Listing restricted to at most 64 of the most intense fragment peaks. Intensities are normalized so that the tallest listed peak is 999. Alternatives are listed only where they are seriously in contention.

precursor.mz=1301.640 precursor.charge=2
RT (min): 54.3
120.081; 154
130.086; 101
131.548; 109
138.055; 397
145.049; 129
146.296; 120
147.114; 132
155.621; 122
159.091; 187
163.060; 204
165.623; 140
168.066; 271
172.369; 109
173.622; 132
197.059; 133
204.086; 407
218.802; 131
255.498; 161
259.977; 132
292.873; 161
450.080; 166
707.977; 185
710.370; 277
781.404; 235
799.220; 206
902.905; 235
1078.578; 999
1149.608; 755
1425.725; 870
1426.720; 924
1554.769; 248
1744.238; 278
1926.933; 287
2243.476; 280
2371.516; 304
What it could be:
1) GVSGFIDSEQGVFEAPTVAFSSLEK via the M+1 peak, probable, 85%
2) GVSGFIDSEQ(deam)GVFEAPTVAFSSLEK, outside chance, 5%
Deamidation and a 13C precursor both add about 1 Da.
Modifications: none
Elemental formula: C117H177N27O40
Calculated monoisotopic mass: 2600.2646 Da
Intensity explained: 46%
Bonds covered: 6 of 24
Protein match: Thioredoxin domain-containing protein 11 (TXNDC11, Q6PKC3)
Residues: 542-566
Measured neutral mass: 2601.265 Da (M+1 peak)
Order not shown by the fragments: G1-V12, F13-E14, P16-V18, F20-E24
Assignments for the first candidate: imm. F 120.08, y1-NH3 130.09, y1 147.11, y6 710.37, y7 781.40, y10 1078.58, y11 1149.61, y13 1425.73, y13 isotope 1426.72

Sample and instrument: This sample is of Homo sapiens origin. Enzyme used for proteolysis: trypsin. Fragmentation method: HCD.